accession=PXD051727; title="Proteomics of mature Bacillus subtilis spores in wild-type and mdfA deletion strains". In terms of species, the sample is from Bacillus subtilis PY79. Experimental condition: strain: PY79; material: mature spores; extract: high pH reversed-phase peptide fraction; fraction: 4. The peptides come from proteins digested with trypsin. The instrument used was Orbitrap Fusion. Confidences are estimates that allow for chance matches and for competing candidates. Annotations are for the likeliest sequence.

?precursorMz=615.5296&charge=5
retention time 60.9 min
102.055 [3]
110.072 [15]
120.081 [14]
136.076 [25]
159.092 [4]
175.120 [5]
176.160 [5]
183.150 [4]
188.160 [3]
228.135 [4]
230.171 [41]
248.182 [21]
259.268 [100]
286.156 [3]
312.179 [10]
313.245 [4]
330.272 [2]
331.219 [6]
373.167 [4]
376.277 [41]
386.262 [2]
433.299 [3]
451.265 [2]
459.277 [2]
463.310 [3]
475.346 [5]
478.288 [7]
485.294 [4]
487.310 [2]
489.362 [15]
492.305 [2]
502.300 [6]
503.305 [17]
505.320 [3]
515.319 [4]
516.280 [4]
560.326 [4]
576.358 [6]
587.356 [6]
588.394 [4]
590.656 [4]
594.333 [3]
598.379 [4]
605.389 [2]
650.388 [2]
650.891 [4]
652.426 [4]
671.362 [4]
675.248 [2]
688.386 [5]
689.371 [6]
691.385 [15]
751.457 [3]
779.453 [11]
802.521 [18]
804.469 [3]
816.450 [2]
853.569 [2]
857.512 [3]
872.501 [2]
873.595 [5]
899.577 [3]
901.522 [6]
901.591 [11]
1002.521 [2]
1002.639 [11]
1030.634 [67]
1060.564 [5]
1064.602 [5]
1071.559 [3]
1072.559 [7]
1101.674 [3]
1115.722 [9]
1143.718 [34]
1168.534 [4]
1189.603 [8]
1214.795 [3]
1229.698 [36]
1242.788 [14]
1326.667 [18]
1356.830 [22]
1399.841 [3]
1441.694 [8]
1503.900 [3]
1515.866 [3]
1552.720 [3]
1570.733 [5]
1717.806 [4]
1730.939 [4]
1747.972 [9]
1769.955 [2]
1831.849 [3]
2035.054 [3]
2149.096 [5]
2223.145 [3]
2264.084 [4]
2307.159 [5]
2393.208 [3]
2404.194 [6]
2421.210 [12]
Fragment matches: 376.277 = y1 +K(tmt), 489.362 = y2 +L, 652.426 = y3 +Y, 1189.603 = y8, 1326.667 = y9 +H, 1441.694 = y10 +D, 1570.733 = y11 +E, 1717.806 = y12 +F, 1831.849 = y13 +N, 331.219 = b1 +(tmt)-T, 802.521 = b3 +NK(tmt), 901.591 = b4 +V, 1030.634 = b5 +E, 1143.718 = b6 +I, 1242.788 = b7 +V, 1356.830 = b8 +N, 1503.900 = b9 +F, 1747.972 = b11 +ED, 1552.720 = y11-H2O, 1730.939 = b11-NH3, 2404.194 = b17-H2O, 873.595 = a4, 1002.639 = a5, 1115.722 = a6, 1214.795 = a7, 102.055 = imm E, 110.072 = imm H, 120.081 = imm F, 136.076 = imm Y, 230.171 = tag ion
ID: (tmt)-TNK(tmt)VEIVNFEDHENTGNYLK(tmt), carrying a sodium ion in place of a proton (+21.982 Da) at an undetermined site [very likely, 90%]
Protein's organism: Bacillus subtilis